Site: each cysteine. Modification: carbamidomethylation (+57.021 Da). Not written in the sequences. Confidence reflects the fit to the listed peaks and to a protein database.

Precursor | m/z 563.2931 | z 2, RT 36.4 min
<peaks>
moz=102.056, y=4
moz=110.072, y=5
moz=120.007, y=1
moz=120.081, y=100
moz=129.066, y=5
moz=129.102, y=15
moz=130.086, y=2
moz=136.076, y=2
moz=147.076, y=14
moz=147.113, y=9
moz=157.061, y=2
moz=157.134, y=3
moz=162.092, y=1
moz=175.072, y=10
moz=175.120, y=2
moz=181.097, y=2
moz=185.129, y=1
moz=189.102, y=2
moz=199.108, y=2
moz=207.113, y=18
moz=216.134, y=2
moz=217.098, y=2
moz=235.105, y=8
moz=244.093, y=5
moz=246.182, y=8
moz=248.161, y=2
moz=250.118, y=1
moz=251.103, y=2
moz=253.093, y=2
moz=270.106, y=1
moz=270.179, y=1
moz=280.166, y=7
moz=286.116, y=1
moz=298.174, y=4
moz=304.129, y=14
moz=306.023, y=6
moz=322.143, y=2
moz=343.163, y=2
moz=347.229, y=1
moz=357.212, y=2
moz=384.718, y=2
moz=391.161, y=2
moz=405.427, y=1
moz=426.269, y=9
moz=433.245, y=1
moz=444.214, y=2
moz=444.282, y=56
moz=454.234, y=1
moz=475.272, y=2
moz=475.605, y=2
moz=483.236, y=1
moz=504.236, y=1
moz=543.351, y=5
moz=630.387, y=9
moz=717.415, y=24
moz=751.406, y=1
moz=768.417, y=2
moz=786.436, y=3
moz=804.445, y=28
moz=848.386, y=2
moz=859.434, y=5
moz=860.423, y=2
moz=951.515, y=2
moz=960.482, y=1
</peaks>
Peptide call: SSFSSSVPTVK
Confidence: 99%
Elemental formula: C49H80N12O18 | Explained intensity: 75% | Bonds covered: 9 of 10 | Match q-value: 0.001 | Protein: Methylmalonate-semialdehyde/malonate-semialdehyde dehydrogenase [acylating], mitochondrial (ALDH6A1, Q02252) | Neutral mass: 1124.572 Da | Stretches of unproven order: none
Peak assignments:
imm(F)	120.081
y1-H2O	129.102
y1-NH3	130.086
a2	147.076
y1	147.113
b2-H2O	157.061
b2	175.072
internal PT-H2O	181.097
internal PT	199.108
y2	246.182
internal VPT-H2O	280.166
internal VPT	298.174
b3-H2O	304.129
b3	322.143
y3	347.229
b4-H2O	391.161
y4-H2O	426.269
y4	444.282
y5	543.351
y6	630.387
y7	717.415
y8-H2O	786.436
y8	804.445
y9	951.515

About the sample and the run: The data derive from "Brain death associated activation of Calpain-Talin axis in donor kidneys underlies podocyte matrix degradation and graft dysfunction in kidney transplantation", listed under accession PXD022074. The origin of the sample is Homo sapiens. Sample details: run type: fraction series; material: kidney cortex biopsy, pooled; fraction: gel slice 13. Enzyme used for proteolysis: trypsin. Analysis was carried out on Q Exactive HF.